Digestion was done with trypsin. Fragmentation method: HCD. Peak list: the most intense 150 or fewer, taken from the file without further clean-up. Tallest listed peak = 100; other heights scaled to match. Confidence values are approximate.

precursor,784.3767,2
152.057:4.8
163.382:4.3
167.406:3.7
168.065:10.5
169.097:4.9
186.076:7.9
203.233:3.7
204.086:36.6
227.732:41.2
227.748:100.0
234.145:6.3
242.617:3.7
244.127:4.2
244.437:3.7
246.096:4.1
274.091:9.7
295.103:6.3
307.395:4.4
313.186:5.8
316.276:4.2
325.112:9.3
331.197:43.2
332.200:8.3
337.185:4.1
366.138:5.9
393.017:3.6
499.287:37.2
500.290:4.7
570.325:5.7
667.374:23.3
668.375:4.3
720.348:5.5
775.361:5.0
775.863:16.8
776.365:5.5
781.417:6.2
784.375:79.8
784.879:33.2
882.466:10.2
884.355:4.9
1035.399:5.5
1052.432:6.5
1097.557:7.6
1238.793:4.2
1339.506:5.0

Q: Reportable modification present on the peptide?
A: No modification to report.

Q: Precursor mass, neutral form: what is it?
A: With 1.00728 as the proton mass, (m/z − 1.00728) × 2 = 1566.739 Da.

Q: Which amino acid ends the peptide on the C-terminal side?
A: Lysine, symbol K.

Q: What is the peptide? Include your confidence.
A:
1. GANNNNTTNPAPAPSK - 99%

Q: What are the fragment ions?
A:
ion	m/z
y2	234.145
y3-H2O	313.186
y3	331.197
y3 13C	332.200
int PAPA	337.185
y5	499.287
y5 13C	500.290
y6	570.325
y7	667.374
y7 13C	668.375
y14++	720.348
prec-H2O++	775.361
prec-NH3++	775.863
prec-NH3++ 13C	776.365
y8	781.417
prec++	784.375
prec++ 13C	784.879
y9	882.466
b9-NH3	884.355
b11-NH3	1052.432
y11	1097.557

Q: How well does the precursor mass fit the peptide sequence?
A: Calculated m/z 784.3766 implies an error of +0.1 ppm.

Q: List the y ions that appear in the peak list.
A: y2, y3, y5, y6, y7, y8, y9, y11 and y14.

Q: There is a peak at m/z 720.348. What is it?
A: For m/z 720.348, the assignment is y14++: the last 14 residues (NNNNTTNPAPAPSK), charge 2+.